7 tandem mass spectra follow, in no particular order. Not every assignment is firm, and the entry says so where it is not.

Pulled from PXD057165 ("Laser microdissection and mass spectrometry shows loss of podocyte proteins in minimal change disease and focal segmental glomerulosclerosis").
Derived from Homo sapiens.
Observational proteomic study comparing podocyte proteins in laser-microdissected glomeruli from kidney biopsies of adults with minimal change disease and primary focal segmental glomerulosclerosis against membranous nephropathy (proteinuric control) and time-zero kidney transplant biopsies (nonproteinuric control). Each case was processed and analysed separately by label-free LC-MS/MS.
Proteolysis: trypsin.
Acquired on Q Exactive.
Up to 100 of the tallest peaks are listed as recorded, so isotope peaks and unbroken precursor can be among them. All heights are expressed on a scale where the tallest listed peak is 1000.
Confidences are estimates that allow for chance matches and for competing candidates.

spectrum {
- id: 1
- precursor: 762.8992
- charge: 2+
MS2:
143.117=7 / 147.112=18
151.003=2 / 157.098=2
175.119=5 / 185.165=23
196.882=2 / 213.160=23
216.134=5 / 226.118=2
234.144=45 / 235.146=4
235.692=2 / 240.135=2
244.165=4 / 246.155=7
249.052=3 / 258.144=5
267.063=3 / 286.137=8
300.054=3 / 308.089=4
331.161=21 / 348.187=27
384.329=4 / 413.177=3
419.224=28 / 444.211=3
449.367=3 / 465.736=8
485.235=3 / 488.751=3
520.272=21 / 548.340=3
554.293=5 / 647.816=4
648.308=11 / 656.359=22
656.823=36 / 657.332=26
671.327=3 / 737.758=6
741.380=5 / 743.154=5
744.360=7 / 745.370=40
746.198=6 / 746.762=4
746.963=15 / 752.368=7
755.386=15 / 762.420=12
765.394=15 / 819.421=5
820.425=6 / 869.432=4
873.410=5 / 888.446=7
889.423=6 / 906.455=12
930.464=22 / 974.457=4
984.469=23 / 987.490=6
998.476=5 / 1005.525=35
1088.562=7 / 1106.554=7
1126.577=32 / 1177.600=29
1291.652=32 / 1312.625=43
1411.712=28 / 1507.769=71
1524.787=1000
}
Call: IVADK(me)DYSVTANSK
Match probability: 85%
Also possible: nothing close
Ion assignments: 147.11 = y1 | 234.14 = y2 | 348.19 = y3 | 419.22 = y4 | 520.27 = y5 | 869.43 = y8 | 984.47 = y9 | 1126.58 = y10 | 656.82 = y12^2 | 1411.71 = y13 | 213.16 = b2 | 656.36 = b6 | 819.42 = b7 | 906.46 = b8 | 1005.53 = b9 | 1177.60 = b11 | 1291.65 = b12 | 216.13 = y2-H2O | 331.16 = y3-NH3 | 647.82 = y12-H2O^2 | 648.31 = y12-NH3^2 | 888.45 = b8-H2O | 889.42 = b8-NH3 | 1088.56 = b10-H2O | 185.17 = a2 | 1524.79 = prec | 286.14 = internal VAD | 444.21 = internal ADK(me)D | 235.15 = y2 isotope

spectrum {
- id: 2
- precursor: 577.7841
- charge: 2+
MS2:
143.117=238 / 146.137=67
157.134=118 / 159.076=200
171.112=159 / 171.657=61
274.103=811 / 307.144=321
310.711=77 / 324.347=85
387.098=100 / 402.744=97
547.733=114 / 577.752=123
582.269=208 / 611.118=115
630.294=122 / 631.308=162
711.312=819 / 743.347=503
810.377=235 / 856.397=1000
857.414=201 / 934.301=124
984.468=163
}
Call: GLAGP(ox)P(ox)GMP(ox)GPR
Match probability: 30%
Also possible: nothing close
Ion assignments: 630.29 = y6 | 743.35 = y7 | 856.40 = y8 | 984.47 = y10 | 171.11 = b2 | 307.14 = y6-NH3^2 | 143.12 = a2

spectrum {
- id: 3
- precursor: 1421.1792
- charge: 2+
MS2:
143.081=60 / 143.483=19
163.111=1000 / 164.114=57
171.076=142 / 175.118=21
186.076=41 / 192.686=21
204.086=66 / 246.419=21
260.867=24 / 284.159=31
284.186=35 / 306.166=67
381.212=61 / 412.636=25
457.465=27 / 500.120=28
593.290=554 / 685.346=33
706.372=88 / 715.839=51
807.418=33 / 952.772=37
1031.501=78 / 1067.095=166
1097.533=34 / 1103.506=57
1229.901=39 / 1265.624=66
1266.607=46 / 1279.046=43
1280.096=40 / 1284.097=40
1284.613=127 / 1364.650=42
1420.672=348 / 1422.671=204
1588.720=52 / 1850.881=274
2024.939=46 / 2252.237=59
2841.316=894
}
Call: VSSPVASGMSSPSGGSTVSFSHTLPDFSK selected as M+1
Match probability: 90%
Also possible: nothing close
Ion assignments: 381.21 = y3 | 593.29 = y5 | 706.37 = y6 | 807.42 = y7 | 1031.50 = y9 | 1850.88 = y18 | 2024.94 = y20 | 1284.10 = y26^2 | 685.35 = b8 | 1420.67 = prec^2 | 284.16 = internal SPV

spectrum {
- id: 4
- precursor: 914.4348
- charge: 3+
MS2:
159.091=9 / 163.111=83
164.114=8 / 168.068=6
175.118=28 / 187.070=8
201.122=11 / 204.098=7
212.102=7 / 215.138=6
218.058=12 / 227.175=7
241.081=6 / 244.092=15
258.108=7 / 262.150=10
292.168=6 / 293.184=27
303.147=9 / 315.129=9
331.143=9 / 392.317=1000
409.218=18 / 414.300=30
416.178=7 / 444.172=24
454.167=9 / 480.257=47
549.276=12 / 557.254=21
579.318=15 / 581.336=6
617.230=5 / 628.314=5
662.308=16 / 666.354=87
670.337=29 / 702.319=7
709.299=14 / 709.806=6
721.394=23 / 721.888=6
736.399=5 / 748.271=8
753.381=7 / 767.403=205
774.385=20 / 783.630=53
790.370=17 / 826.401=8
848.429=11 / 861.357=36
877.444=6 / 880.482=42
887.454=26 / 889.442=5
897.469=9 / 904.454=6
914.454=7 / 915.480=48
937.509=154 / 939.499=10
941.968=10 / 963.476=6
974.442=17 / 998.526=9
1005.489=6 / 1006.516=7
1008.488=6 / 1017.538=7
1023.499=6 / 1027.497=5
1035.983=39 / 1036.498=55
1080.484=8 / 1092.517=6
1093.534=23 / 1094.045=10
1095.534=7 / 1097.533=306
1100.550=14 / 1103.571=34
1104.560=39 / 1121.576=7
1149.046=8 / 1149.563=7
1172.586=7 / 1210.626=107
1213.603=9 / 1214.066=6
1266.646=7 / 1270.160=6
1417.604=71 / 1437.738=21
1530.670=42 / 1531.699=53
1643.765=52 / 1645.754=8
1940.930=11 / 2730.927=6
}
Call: ADQELLMYSHDNIIC(cam)GITSVAFSR selected as M+1
Match probability: 90%
Also possible: nothing close
Ion assignments: 175.12 = y1 | 262.15 = y2 | 409.22 = y3 | 480.26 = y4 | 579.32 = y5 | 666.35 = y6 | 767.40 = y7 | 880.48 = y8 | 937.51 = y9 | 1097.53 = y10 | 549.28 = y10^2 | 1210.63 = y11 | 1437.74 = y13 | 1035.98 = y18^2 | 1092.52 = y19^2 | 1149.05 = y20^2 | 1213.60 = y21^2 | 187.07 = b2 | 315.13 = b3 | 444.17 = b4 | 557.25 = b5 | 670.34 = b6 | 1417.60 = b12 | 709.30 = b12^2 | 1530.67 = b13 | 1643.77 = b14 | 416.18 = a4 | 215.14 = internal IT | 218.06 = internal C(cam)G | 227.18 = internal LL | 244.09 = internal DQ | 258.11 = internal QE | 331.14 = internal IC(cam)G | 454.17 = internal SHDN | 709.81 = b12^2 isotope

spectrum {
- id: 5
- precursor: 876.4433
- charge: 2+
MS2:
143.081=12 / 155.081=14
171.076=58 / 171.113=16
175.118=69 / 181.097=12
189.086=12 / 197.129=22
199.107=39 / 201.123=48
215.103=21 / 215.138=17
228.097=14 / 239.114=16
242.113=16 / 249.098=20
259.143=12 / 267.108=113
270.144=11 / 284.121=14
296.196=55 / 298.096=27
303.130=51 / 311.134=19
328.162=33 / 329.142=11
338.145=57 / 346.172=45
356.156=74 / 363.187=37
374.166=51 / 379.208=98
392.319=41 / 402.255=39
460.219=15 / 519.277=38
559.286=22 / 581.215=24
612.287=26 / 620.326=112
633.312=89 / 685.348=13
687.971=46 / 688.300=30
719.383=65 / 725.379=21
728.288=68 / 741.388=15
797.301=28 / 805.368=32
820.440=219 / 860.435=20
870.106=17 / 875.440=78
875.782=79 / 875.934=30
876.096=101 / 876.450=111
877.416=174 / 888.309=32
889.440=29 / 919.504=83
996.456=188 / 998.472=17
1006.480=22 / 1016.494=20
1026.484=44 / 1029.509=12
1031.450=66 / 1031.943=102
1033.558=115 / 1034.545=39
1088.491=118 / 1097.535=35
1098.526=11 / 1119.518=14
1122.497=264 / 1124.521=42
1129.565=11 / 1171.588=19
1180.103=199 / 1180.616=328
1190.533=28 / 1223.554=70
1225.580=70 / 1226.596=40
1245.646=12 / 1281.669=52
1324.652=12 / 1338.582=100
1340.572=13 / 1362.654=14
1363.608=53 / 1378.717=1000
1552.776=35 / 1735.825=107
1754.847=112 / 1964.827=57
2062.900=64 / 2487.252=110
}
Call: STGGAPTFNVTVTK(fo)TDK
Match probability: 80%
Also possible: STGGAPTFNVTVTKTDK(fo) (10%)
The fragments leave the site open.
Ion assignments, assuming the first: 363.19 = y3 | 519.28 = y4 | 620.33 = y5 | 719.38 = y6 | 820.44 = y7 | 919.50 = y8 | 1033.56 = y9 | 1180.62 = y10 | 1281.67 = y11 | 1378.72 = y12 | 725.38 = y13^2 | 189.09 = b2 | 303.13 = b4 | 374.17 = b5 | 171.08 = b2-H2O | 228.10 = b3-H2O | 356.16 = b5-H2O | 346.17 = a5 | 270.14 = internal APT | 460.22 = internal PTFN | 559.29 = internal PTFNV

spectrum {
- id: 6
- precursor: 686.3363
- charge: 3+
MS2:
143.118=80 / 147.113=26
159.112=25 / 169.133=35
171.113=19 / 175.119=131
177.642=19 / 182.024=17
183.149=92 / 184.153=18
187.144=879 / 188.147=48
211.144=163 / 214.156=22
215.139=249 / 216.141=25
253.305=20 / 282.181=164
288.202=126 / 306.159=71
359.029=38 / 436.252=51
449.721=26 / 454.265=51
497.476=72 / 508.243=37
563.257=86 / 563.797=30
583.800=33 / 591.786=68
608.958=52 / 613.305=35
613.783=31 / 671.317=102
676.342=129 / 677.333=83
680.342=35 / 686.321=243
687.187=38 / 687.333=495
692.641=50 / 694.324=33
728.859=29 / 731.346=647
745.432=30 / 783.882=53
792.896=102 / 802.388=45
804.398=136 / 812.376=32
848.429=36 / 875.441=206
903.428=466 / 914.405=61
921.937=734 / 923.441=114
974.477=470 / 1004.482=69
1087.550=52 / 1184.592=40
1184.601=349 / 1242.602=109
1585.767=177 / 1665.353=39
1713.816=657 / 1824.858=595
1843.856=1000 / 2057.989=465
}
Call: TLEEEAK(me)THEAQIQEMR
Match probability: 65%
Also possible: TLEEE(me)AKTHEAQIQEMR (20%)
The fragments leave the site open.
Ion assignments, assuming the first: 175.12 = y1 | 306.16 = y2 | 563.26 = y4 | 676.34 = y5 | 804.40 = y6 | 875.44 = y7 | 1004.48 = y8 | 1242.60 = y10 | 792.90 = y13^2 | 1713.82 = y14 | 921.94 = y15^2 | 215.14 = b2 | 591.79 = b10^2 | 783.88 = y13-H2O^2 | 1824.86 = y15-H2O | 187.14 = a2 | 680.34 = prec-H2O^3 | 214.16 = internal AK(me) | 188.15 = a2 isotope | 216.14 = b2 isotope

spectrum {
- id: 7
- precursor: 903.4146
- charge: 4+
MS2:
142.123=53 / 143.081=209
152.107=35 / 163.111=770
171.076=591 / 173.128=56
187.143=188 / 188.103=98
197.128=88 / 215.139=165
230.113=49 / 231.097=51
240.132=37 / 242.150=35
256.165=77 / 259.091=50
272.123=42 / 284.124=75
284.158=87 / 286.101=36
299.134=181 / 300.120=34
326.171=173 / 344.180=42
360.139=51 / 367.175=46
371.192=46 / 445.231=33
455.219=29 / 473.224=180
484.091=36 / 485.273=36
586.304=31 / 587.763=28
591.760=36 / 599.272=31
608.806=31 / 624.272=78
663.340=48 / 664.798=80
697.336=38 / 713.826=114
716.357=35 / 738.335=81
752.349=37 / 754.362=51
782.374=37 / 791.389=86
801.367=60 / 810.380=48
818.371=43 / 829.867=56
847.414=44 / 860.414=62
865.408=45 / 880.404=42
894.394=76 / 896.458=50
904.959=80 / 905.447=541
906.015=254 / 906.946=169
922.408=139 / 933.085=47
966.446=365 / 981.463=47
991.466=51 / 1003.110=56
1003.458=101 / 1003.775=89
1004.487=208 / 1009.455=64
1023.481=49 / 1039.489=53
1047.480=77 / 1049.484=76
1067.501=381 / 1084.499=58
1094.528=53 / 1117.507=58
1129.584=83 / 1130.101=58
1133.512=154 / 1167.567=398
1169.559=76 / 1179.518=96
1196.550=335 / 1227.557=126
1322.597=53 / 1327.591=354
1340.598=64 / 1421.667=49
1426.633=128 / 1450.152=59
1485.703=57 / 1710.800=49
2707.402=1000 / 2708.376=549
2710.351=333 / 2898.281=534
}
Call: LTEELQTVENGYHDN(deam)PTLEVMETSSEMQEKK
Match probability: 80%
Also possible: nothing close
Ion assignments: 663.34 = y5 | 966.45 = y8 | 1067.50 = y9 | 1196.55 = y10 | 1327.59 = y11 | 1426.63 = y12 | 713.83 = y12^2 | 991.47 = y17^2 | 1117.51 = y19^2 | 1227.56 = y21^2 | 215.14 = b2 | 344.18 = b3 | 473.22 = b4 | 586.30 = b5 | 1049.48 = y9-H2O | 1179.52 = y10-NH3 | 1340.60 = y23-NH3^2 | 197.13 = b2-H2O | 326.17 = b3-H2O | 455.22 = b4-H2O | 697.34 = b6-NH3 | 896.46 = b8-H2O | 1084.50 = b19-NH3^2 | 1133.51 = b20-H2O^2 | 187.14 = a2 | 445.23 = a4 | 360.14 = internal TEE | 371.19 = internal ELQ